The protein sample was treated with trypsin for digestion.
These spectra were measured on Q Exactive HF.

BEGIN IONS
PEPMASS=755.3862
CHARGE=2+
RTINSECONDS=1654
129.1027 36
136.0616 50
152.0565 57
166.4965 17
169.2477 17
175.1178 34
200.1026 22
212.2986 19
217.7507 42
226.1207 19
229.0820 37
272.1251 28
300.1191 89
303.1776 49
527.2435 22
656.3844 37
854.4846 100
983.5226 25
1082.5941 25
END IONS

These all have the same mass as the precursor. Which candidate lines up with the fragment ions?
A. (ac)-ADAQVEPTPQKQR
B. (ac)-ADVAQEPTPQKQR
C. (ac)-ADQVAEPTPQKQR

Answer: A
Matched ions (b and y): 9 for A, 7 for B and 7 for C.

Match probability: 0.99
Peak identities:
y_1 +R: 175.12
y_2 +Q: 303.18
y_5 +PQK: 656.38
y_7 +PT: 854.48
y_8 +E: 983.52
y_9 +V: 1082.59
b_2 +(ac)-AD: 229.08
b_3 +A: 300.12
b_5 +QV: 527.24
a_3: 272.13
AQ internal: 200.10
PQ internal: 226.12